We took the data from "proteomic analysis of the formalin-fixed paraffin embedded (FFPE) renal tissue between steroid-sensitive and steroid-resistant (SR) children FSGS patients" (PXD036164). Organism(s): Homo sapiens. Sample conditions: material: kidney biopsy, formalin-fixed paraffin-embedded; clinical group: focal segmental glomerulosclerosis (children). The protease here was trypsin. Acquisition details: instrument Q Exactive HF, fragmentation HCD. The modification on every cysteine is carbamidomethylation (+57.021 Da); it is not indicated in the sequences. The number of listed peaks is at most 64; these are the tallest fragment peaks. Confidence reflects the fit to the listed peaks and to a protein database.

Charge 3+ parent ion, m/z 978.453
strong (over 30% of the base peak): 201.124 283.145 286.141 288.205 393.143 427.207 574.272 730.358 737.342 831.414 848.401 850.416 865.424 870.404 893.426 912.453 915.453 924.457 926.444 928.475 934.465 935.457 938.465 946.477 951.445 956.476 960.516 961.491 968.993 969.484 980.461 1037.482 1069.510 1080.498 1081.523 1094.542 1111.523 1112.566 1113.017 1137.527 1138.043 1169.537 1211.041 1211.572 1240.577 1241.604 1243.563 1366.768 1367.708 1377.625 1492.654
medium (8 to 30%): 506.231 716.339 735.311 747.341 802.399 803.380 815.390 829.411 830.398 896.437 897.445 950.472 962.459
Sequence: GDLYFNSGDLLM[Oxidation]VDHENFIYFHDR
Confidence in the match: highly likely, 90%
Alternative assignments: none in contention
Formula: C133H185N33O41S | Calculated mass: 2932.3126 Da | Backbone bonds with an ion: 11 of 23 | Source protein: Long-chain fatty acid transport protein 2 (SLC27A2, O14975)
Explained peaks: 427.207 (y3), 574.272 (y4), 737.342 (y5), 850.416 (y6), 1111.523 (y8), 1240.577 (y9), 1377.625 (y10), 1492.654 (y11), 926.444 (y14^2), 1169.537 (y19^2), 286.141 (b3), 980.461 (y7-NH3), 1137.527 (y19-CH4SO^2)